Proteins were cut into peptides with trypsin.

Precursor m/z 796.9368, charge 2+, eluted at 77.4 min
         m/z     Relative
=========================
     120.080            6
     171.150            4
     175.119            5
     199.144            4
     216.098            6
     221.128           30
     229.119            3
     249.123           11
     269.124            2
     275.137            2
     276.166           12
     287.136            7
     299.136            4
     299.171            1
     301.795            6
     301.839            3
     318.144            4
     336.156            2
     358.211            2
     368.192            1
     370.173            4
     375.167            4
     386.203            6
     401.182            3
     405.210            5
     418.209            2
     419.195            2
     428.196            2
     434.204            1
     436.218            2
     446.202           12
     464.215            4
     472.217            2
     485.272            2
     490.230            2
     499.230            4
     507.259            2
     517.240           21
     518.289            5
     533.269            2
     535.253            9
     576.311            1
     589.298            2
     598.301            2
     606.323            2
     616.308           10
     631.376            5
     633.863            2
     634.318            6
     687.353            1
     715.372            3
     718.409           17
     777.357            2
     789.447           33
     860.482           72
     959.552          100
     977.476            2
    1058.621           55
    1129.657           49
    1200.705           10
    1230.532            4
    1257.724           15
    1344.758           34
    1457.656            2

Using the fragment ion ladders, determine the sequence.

With m/z 796.9368 and charge 2+, the precursor has a neutral mass of 1591.859 Da.

y series, reading in from the C-terminus, initial value water plus a proton (19.018):
y1 175.119: +156.101 = R
y2 276.166: +101.047 = T
y3 405.210: +129.044 = E
y4 518.289: +113.079 = L/I
y5 631.376: +113.087 = L/I
y6 718.409: +87.033 = S
y7 789.447: +71.038 = A
y8 860.482: +71.035 = A
y9 959.552: +99.070 = V
y10 1058.621: +99.069 = V
y11 1129.657: +71.036 = A
y12 1200.705: +71.048 = A
y13 1257.724: +57.019 = G
y14 1344.758: +87.034 = S
From the last y ion to the whole peptide (MH+): 248.11 = a gap that may be F + T (this step gives no order)

From a start of one proton (1.007), the b ions read from the N-terminal end:
b2 249.123: +248.116 = a gap that may be F + T (this step gives no order)
b3 336.156: +87.033 = S
b ion 464.215: +128.059 = a gap that may be Q, or A + G (this step gives no order)
b ion 535.253: +71.038 = A
b ion 634.318: +99.065 = V

What the steps support is <gap 248.116>SGAAVVAASLLETR; they leave the rest open. L = Leu or Ile.

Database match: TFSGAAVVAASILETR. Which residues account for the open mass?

TF weighs 248.116, for the gap of 248.116.
The peptide's calculated mass is 1591.857 Da.

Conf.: very strong
Peak annotations:
* 120.080 = imm. F
* 171.150 = int VV-CO
* 175.119 = y1
* 199.144 = int VV
* 216.098 = int SGA
* 221.128 = a2
* 249.123 = b2
* 276.166 = y2
* 287.136 = int SGAA
* 299.171 = int GAAV
* 318.144 = b3-H2O
* 336.156 = b3
* 375.167 = b4-H2O
* 405.210 = y3
* 436.218 = a5
* 446.202 = b5-H2O
* 464.215 = b5
* 507.259 = a6
* 517.240 = b6-H2O
* 518.289 = y4
* 535.253 = b6
* 606.323 = a7
* 616.308 = b7-H2O
* 631.376 = y5
* 634.318 = b7
* 715.372 = b8-H2O
* 718.409 = y6
* 789.447 = y7
* 860.482 = y8
* 959.552 = y9
* 1058.621 = y10
* 1129.657 = y11
* 1200.705 = y12
* 1257.724 = y13
* 1344.758 = y14